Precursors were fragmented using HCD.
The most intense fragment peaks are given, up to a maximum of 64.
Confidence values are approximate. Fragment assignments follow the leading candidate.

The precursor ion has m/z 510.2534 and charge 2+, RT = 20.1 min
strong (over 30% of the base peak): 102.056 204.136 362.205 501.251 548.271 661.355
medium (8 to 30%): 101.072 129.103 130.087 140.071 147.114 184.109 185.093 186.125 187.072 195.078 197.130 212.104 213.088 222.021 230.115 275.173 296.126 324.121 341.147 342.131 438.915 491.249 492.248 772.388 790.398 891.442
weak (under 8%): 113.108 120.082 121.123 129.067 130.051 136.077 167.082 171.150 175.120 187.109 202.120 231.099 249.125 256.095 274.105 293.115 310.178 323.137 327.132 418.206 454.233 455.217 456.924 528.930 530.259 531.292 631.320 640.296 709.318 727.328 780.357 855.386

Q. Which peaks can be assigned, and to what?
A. 147.114 is y1 +K, 204.136 is y2 +G, 275.173 is y3 +A, 362.205 is y4 +S, 491.249 is y5 +E, 548.271 is y6 +G, 661.355 is y7 +L, 790.398 is y8 +E, 891.442 is y9 +T, 230.115 is b2 +QT, 129.103 is y1-18, 130.087 is y1-17, 186.125 is y2-18, 187.109 is y2-17, 530.259 is y6-18, 772.388 is y8-18, 212.104 is b2-18, 213.088 is b2-17, 341.147 is b3-18, 342.131 is b3-17, 454.233 is b4-18, 455.217 is b4-17, 640.296 is b6-18, 727.328 is b7-18, 855.386 is b9-18, 101.072 is a1, 202.120 is a2, 501.251 is precursor-18^2, 129.067 is int AG, 187.072 is int GE, 231.099 is int TE, 256.095 is int GES-18, 274.105 is int GES, 102.056 is imm. E

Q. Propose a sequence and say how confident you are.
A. QTELGESAGK
Certainty: 0.99

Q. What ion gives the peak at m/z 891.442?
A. m/z 891.442 = y9; the last 9 residues (TELGESAGK), charge 1+.